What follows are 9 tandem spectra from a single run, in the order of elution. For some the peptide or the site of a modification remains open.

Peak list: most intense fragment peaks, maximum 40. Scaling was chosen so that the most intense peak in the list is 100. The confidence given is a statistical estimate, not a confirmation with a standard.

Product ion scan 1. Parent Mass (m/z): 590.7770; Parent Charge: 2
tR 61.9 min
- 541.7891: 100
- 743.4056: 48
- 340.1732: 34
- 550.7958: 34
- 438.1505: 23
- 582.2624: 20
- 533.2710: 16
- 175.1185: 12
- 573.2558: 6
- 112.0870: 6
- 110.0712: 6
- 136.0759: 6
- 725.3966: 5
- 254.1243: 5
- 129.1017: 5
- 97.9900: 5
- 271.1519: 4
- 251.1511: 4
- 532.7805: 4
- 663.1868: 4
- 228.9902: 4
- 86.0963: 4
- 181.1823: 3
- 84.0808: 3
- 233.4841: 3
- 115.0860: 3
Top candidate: NRS[Phospho]PPSLSSR (confidence 90%)
Modified residues: phosphorylation on S3
Chemical formula: C44H78N17O19P
Precursor mass error: -0.3 ppm
Cleavages seen: 3 of 9
Neutral mass: 1179.539 Da
Peaks accounted for: Imm-L/I at 86.0963, Imm-R-NH3 at 112.0870, y1 at 175.1185, b2-NH3 at 254.1243, b2 at 271.1519, b3-H3PO4 at 340.1732, b3 at 438.1505, precursor-H3PO4 2+ at 541.7891, precursor-NH3 2+ at 582.2624, y7-H2O at 725.3966, y7 at 743.4056

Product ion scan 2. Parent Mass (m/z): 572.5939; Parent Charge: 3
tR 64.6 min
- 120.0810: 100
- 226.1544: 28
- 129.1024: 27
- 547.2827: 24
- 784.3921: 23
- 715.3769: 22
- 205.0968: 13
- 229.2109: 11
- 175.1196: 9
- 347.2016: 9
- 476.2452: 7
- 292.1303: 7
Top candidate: FGSETSPKS[Phospho]PAAEATR (confidence 90%) / FGSETS[Phospho]PKSPAAEATR (confidence 5%)
Modified residues: phosphorylation on S9
Chemical formula: C69H111N20O29P
Precursor mass error: +2.1 ppm
Cleavages seen: 7 of 15
Neutral mass: 1714.760 Da
Peaks accounted for (first sequence): Imm-F at 120.0810, y1 at 175.1196, b2 at 205.0968, internal-PK at 226.1544, b3 at 292.1303, y3 at 347.2016, y4 at 476.2452, y5 at 547.2827, y7 at 715.3769, y8-H3PO4 at 784.3921

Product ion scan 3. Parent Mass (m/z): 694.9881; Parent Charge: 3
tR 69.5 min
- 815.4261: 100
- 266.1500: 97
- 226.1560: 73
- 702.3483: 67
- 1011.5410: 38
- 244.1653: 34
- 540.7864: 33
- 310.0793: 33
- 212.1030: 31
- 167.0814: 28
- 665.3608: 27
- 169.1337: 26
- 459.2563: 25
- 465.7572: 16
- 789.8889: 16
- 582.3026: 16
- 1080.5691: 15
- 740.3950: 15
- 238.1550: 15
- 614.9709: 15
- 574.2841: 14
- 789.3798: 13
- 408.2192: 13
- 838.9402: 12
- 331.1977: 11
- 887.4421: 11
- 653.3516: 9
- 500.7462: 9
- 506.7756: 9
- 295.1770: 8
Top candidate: AAS[Phospho]PVSSPKS[Phospho]PVIQDQSPK (confidence 95%)
Modified residues: phosphorylation on S3 and phosphorylation on S10
Chemical formula: C83H141N23O35P2
Precursor mass error: -0.5 ppm
Cleavages seen: 9 of 18
Neutral mass: 2081.942 Da
Peaks accounted for: b3-H3PO4 at 212.1030, y2-H2O at 226.1560, y2 at 244.1653, b3 at 310.0793, y3 at 331.1977, y7 2+ at 408.2192, y4 at 459.2563, y10-H3PO4 2+ at 540.7864, y5 at 574.2841, y6 at 702.3483, y14-H3PO4 2+ at 740.3950, y14 2+ at 789.3798, y7 at 815.4261, y16 2+ at 887.4421, y9 at 1011.5410, y10-H3PO4 at 1080.5691

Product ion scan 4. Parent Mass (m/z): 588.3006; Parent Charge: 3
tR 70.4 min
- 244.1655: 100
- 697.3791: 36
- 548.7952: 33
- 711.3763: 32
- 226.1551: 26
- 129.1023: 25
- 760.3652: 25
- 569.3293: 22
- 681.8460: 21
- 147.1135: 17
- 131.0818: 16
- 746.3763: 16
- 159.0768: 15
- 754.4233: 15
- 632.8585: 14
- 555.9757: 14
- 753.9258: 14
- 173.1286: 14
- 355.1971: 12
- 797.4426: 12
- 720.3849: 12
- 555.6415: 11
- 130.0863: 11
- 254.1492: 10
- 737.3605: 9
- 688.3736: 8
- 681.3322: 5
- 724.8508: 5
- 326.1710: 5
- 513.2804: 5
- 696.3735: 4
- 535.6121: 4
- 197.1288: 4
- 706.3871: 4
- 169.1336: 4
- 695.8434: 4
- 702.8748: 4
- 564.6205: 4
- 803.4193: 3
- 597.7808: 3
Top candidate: ASIESLNRRS[Phospho]PVEPK (confidence 90%) / ASIES[Phospho]LNRRSPVEPK (confidence 5%)
Modified residues: phosphorylation on S10
Chemical formula: C71H124N23O27P
Precursor mass error: +1.4 ppm
Cleavages seen: 8 of 14
Neutral mass: 1761.880 Da
Peaks accounted for (first sequence): y1-H2O at 129.1023, y1-NH3 at 130.0863, a2 at 131.0818, y1 at 147.1135, b2 at 159.0768, internal-PV-CO at 169.1336, internal-PV at 197.1288, y2-H2O at 226.1551, y2 at 244.1655, b3-H2O at 254.1492, internal-PVE at 326.1710, y3-H2O at 355.1971, y13 3+ at 535.6121, b10-H3PO4 2+ at 548.7952, precursor-H3PO4 3+ at 555.6415, precursor-H3PO4 3+ isotope at 555.9757, y14 3+ at 564.6205, y5 at 569.3293, b10 2+ at 597.7808, y11-H3PO4 2+ at 632.8585, y11 2+ at 681.8460, b12 2+ at 695.8434, y12-H3PO4 2+ at 697.3791, b13-H3PO4 2+ at 711.3763, y12-H2O 2+ at 737.3605, y12 2+ at 746.3763, y13-H3PO4 2+ at 753.9258, y13-H3PO4 2+ isotope at 754.4233, b13 2+ at 760.3652, y14-H3PO4 2+ at 797.4426

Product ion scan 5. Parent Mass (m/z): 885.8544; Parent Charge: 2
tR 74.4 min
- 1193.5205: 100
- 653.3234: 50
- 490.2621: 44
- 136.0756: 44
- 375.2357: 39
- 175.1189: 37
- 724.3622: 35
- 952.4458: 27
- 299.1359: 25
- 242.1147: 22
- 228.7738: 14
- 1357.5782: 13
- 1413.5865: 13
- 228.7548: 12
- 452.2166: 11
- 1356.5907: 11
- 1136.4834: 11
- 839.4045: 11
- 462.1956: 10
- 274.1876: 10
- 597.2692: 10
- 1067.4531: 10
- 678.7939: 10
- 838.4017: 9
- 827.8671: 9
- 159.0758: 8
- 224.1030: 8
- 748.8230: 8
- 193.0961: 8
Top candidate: GTTGYGS[Phospho]DNNAYDTVR (confidence 99%)
Modified residues: phosphorylation on S7
Chemical formula: C69H104N21O32P
Precursor mass error: +2.7 ppm
Cleavages seen: 9 of 15
Neutral mass: 1769.694 Da
Peaks accounted for: Imm-Y at 136.0756, b2 at 159.0758, y1 at 175.1189, b3-H2O at 242.1147, y2 at 274.1876, b4-H2O at 299.1359, y3 at 375.2357, b5-H2O at 462.1956, y4 at 490.2621, y11-H3PO4 2+ at 597.2692, y5 at 653.3234, y12-H3PO4 2+ at 678.7939, y6 at 724.3622, y7 at 838.4017, y8 at 952.4458, y10-H3PO4 at 1136.4834, y11-H3PO4 at 1193.5205, y12-H3PO4 at 1356.5907, y13-H3PO4 at 1413.5865

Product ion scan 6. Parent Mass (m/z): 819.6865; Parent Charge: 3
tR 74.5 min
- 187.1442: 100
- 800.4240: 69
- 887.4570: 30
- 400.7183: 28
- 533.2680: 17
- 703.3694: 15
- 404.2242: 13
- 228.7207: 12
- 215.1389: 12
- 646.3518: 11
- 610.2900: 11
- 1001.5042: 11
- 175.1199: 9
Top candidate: TIDTTNESDNS[Phospho]PTNSPGLEASAR (confidence 55%) / TIDTTNES[Phospho]DNSPTNSPGLEASAR (confidence 10%) / TIDT[Phospho]TNESDNSPTNSPGLEASAR (confidence 10%) / TIDTT[Phospho]NESDNSPTNSPGLEASAR (confidence 5%)
Neutral mass: 2456.038 Da
Peaks accounted for (first sequence): y1 at 175.1199, a2 at 187.1442, b2 at 215.1389, y8 2+ at 400.7183, y4 at 404.2242, y5 at 533.2680, y6 at 646.3518, y7 at 703.3694, y8 at 800.4240, y9 at 887.4570, y10 at 1001.5042

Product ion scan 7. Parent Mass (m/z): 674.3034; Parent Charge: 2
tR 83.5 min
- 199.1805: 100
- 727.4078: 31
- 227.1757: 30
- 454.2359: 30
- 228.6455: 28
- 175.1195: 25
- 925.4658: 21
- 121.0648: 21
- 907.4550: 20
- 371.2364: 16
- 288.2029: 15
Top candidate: LLES[Phospho]PSTAT[Phospho]LR (confidence 50%) / LLES[Phospho]PS[Phospho]TATLR (confidence 30%) / LLES[Phospho]PST[Phospho]ATLR (confidence 15%)
Neutral mass: 1346.592 Da
Peaks accounted for (first sequence): y1 at 175.1195, a2 at 199.1805, b2 at 227.1757, y2 at 288.2029, y3-H3PO4 at 371.2364, y7-H3PO4 at 727.4078

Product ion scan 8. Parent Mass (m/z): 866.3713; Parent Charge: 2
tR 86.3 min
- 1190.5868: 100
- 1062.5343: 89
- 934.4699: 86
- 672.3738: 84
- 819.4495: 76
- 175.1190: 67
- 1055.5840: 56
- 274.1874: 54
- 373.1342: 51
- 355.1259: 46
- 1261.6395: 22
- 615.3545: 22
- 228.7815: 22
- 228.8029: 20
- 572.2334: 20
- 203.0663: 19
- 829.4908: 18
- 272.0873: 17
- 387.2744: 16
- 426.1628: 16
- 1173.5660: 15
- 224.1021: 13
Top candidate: SDS[Phospho]TAQQDFGNNIVR (confidence 95%)
Modified residues: phosphorylation on S3
Chemical formula: C67H107N22O30P
Precursor mass error: +1.1 ppm
Cleavages seen: 11 of 14
Neutral mass: 1730.728 Da
Peaks accounted for: y1 at 175.1190, b2 at 203.0663, b3-H3PO4 at 272.0873, y2 at 274.1874, b4-H3PO4 at 373.1342, y3 at 387.2744, b6-H3PO4 at 572.2334, y5 at 615.3545, y6 at 672.3738, y7 at 819.4495, y8 at 934.4699, y9 at 1062.5343, y10-NH3 at 1173.5660, y10 at 1190.5868, y11 at 1261.6395

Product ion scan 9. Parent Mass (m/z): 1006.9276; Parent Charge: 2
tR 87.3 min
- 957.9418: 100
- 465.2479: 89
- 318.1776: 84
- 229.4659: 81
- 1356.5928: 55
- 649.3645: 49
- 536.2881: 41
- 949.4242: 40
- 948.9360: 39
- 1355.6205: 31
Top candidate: KSSTSS[Phospho]PSYDEDIAFGNK (confidence 40%) / KS[Phospho]STSSPSYDEDIAFGNK (confidence 15%) / KSSTS[Phospho]SPSYDEDIAFGNK (confidence 15%) / KSS[Phospho]TSSPSYDEDIAFGNK (confidence 10%)
Neutral mass: 2011.841 Da
Peaks accounted for (first sequence): y3 at 318.1776, y4 at 465.2479, y5 at 536.2881, y6 at 649.3645, precursor-H3PO4 2+ at 957.9418, y12 at 1355.6205

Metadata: Species: Caenorhabditis elegans. The sample: material: whole animals, neuronal proteins labelled by TurboID; genotype: pkc-1(nj3) loss of function; pan-neuronal TurboID; time: young adult; extract: streptavidin-enriched proteins, phosphopeptides. The sample was digested using trypsin. Instrument: Q Exactive HF (fragmentation by HCD).